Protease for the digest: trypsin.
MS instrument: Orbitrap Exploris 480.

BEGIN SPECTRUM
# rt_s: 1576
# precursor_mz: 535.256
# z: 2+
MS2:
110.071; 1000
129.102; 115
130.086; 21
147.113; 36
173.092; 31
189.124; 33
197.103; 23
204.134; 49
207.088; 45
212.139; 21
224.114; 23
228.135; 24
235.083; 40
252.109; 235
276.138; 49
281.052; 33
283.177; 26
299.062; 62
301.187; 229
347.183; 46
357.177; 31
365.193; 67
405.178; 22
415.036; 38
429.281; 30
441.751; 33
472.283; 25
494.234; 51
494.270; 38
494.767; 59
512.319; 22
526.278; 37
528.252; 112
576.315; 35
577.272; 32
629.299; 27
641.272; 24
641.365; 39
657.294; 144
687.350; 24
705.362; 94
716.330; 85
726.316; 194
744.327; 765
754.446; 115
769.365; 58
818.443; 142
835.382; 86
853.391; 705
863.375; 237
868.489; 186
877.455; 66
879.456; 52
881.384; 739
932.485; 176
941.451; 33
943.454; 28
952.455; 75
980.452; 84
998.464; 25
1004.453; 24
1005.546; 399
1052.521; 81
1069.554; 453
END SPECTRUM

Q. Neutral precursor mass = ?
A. The m/z less the proton mass (1.00728), all multiplied by 2, is 1068.497 Da.

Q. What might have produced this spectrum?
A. RQQDESHVA
Certainty: high
Not ruled out: none

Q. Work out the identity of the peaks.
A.
mz,ion
189.124,y(2)
528.252,b(4)
657.294,b(5)
744.327,b(6)
881.384,b(7)
980.452,b(8)
726.316,b(6)-H2O
863.375,b(7)-H2O
629.299,a(5)
716.330,a(6)
853.391,a(7)
952.455,a(8)
110.071,Imm-H

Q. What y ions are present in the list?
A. y2.

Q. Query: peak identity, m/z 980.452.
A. That's b(8) at m/z 980.452, in other words the first 8 residues (RQQDESHV), charge 1+.

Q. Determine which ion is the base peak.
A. m/z 110.071 is due to Imm-H, that is, the immonium ion of histidine.

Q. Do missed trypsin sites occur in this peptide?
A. Total missed: 1 (after R1).